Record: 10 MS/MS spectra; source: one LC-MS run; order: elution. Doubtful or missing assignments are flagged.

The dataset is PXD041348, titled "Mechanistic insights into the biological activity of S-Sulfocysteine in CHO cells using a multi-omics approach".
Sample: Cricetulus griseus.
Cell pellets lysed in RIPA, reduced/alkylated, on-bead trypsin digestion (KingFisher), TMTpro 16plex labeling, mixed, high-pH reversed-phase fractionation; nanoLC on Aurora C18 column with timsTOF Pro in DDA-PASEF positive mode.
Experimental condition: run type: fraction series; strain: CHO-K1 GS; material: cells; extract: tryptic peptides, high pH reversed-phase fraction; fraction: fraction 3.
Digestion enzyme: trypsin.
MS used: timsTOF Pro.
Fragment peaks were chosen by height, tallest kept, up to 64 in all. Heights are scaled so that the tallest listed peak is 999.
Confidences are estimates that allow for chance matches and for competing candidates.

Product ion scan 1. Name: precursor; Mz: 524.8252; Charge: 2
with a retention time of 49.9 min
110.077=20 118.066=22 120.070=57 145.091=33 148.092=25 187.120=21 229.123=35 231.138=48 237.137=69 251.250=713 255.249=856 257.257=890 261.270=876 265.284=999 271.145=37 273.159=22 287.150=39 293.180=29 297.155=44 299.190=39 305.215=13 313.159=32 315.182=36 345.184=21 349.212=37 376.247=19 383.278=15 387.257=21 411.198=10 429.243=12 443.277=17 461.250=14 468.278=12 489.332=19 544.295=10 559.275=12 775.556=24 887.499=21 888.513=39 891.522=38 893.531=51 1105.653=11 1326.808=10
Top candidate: (+304.21)-AIVNTAR - 90%
Theoretical neutral mass: 1047.6361 Da; Bond coverage: 3 of 6; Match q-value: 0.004
Peak assignments:
305.215  cleaved tag
376.247  b1
461.250  y4
489.332  b2

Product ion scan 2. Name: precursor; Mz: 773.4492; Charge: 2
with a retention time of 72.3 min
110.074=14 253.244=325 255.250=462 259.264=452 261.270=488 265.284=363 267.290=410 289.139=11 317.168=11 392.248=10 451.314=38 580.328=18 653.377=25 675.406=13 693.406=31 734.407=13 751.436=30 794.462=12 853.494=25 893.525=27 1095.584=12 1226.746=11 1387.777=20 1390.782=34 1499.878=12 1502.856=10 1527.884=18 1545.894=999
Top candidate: (+304.21)-SSTITVSDK(+304.21) - 90%
Theoretical neutral mass: 1544.8907 Da; Bond coverage: 6 of 8; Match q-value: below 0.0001
Peak assignments:
392.248  b1
451.314  y1
580.328  b3
653.377  y3
675.406  b4-H2O
693.406  b4
794.462  b5
853.494  y5
893.525  b6
1095.584  b8
1545.894  prec

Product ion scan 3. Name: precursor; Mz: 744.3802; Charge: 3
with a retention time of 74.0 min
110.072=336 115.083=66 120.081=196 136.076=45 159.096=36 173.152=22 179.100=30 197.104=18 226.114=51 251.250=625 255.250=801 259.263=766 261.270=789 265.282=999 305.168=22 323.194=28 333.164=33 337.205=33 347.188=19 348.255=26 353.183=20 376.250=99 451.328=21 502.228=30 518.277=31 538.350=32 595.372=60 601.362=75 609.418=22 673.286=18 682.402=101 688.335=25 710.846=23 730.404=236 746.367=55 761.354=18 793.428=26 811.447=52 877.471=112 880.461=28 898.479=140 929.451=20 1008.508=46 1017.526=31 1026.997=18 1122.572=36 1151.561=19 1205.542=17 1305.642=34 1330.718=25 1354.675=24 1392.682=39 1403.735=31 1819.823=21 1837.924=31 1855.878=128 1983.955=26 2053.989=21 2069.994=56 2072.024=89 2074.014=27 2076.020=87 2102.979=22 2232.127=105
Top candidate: (+304.21)-APQEFMTSHSESGSK(+304.21) - 99%
Theoretical neutral mass: 2230.1185 Da; Bond coverage: 12 of 14; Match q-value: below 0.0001
Peak assignments:
110.072  H immonium
120.081  F immonium
348.255  a1
376.250  b1
502.228  internal-PQEF
518.277  y7²⁺
538.350  y2
595.372  y3
601.362  b3
682.402  y4
710.846  b10²⁺
730.404  b4
793.428  y5-H2O
811.447  y5
877.471  b5
880.461  y6-H2O
898.479  y6
1008.508  b6
1017.526  y7-H2O
1122.572  y8
1855.878  y14

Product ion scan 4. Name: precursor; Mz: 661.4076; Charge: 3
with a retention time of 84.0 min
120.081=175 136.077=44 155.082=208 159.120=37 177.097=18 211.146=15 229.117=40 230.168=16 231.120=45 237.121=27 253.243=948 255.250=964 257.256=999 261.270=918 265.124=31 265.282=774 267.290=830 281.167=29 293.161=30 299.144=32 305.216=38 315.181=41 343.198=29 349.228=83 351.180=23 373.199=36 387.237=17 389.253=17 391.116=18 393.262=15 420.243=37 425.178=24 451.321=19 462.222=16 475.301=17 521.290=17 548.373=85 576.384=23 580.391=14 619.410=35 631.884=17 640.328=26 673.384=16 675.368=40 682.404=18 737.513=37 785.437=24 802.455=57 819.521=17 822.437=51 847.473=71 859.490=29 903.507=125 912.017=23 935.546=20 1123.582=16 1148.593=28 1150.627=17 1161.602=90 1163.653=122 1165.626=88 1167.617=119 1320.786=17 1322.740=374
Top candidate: (+304.21)-K(+304.21)PDVDVTAPK(+304.21) - 90%
Theoretical neutral mass: 1981.2030 Da; Bond coverage: 7 of 9; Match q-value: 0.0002
Peak assignments:
305.216  cleaved tag
451.321  y1
475.301  b3²⁺
548.373  y2
619.410  y3
631.884  b6²⁺
682.404  b7²⁺
737.513  b1
819.521  y5

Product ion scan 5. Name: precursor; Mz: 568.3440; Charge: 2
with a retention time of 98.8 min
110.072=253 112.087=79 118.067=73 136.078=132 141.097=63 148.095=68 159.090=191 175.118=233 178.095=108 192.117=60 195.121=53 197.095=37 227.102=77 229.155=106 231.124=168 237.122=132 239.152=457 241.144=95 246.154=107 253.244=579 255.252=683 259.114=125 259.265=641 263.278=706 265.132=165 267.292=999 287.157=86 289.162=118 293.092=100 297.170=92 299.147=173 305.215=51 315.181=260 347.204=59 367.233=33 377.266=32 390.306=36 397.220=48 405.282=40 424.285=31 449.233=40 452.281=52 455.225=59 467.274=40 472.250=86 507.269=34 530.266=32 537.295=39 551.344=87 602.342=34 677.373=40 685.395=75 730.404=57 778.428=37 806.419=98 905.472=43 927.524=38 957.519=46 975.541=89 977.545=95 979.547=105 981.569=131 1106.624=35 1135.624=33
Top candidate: (+304.21)-FVLPEAR - 90%
Theoretical neutral mass: 1134.6722 Da; Bond coverage: 5 of 6; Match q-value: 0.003
Peak assignments:
112.087  R-NH3 immonium
175.118  y1
246.154  y2
305.215  cleaved tag
424.285  a1
452.281  b1
455.225  y4-NH3
472.250  y4
551.344  b2

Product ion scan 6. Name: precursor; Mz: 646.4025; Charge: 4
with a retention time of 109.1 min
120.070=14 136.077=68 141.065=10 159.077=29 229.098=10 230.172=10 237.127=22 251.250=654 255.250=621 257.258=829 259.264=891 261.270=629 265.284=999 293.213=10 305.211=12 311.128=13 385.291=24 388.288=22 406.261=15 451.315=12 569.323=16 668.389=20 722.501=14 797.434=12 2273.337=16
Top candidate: (+304.21)-TYVEK(+304.21)VEELK(+304.21)K(+304.21) - 90%
Theoretical neutral mass: 2581.5837 Da; Bond coverage: 5 of 10; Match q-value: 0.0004
Peak assignments:
136.077  Y immonium
305.211  cleaved tag
406.261  b1
451.315  y1
569.323  b2
668.389  b3
797.434  b4

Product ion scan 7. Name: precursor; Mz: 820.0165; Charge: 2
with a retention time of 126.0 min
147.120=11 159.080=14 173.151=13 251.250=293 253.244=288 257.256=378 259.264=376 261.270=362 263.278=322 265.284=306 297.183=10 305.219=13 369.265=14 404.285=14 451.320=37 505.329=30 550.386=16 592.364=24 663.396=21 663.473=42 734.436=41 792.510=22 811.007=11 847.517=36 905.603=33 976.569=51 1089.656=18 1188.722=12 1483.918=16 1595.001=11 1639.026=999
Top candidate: (+304.21)-VTSAALELVK(+304.21) - 90%
Theoretical neutral mass: 1638.0213 Da; Bond coverage: 9 of 9; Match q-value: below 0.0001
Peak assignments:
404.285  b1
451.320  y1
505.329  b2
550.386  y2
592.364  b3
663.396  b4
663.473  y3
734.436  b5
792.510  y4
811.007  prec-H2O²⁺
847.517  b6
905.603  y5
976.569  b7
1089.656  b8
1188.722  b9
1639.026  prec

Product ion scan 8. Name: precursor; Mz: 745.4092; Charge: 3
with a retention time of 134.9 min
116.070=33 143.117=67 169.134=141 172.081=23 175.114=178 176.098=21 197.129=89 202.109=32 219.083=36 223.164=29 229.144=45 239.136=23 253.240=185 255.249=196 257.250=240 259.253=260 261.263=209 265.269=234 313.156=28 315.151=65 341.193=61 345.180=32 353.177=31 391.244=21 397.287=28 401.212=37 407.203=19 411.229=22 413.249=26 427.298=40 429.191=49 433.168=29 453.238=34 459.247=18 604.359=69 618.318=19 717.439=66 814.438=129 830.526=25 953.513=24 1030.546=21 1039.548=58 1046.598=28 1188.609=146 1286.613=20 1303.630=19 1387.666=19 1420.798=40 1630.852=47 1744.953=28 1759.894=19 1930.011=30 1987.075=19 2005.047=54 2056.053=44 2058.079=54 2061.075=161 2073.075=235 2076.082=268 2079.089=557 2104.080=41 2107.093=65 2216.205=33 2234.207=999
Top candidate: (+304.21)-GLEILTDMSRPVQLSDR - 90%
Theoretical neutral mass: 2233.2061 Da; Bond coverage: 10 of 16; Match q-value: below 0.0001
Peak assignments:
604.359  b3
618.318  y5
717.439  b4
814.438  y7
830.526  b5
953.513  y8-NH3
1030.546  b16²⁺
1039.548  y9-H2O
1046.598  b7
1188.609  y10
1286.613  y11-NH3
1303.630  y11
1387.666  y12-NH3
1630.852  y14
1744.953  b13
1759.894  y15
2234.207  prec

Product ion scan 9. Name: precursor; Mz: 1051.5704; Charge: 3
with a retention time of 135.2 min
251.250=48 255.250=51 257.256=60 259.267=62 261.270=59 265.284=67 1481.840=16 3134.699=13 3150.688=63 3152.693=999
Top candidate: (+304.21)-QTLEDASK(+304.21)PC(+57.02)LINIMIEPQSTR - 60%
Peak assignments:
1481.840  b8
3152.693  prec

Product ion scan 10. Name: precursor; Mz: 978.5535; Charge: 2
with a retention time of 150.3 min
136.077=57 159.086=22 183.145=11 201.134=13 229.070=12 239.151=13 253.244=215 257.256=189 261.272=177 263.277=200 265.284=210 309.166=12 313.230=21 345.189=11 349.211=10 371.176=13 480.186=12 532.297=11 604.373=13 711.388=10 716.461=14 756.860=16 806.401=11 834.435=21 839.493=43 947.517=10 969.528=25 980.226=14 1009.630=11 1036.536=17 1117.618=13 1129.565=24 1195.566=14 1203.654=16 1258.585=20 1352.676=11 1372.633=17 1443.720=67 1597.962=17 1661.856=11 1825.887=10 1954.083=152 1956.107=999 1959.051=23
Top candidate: (+304.21)-WLDDIGLPQYK(+304.21) - 90%
Theoretical neutral mass: 1955.1013 Da; Bond coverage: 4 of 10; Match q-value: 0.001
Peak assignments:
136.077  Y immonium
604.373  b2
834.435  b4
839.493  y4
947.517  b5
1117.618  b7
1956.107  prec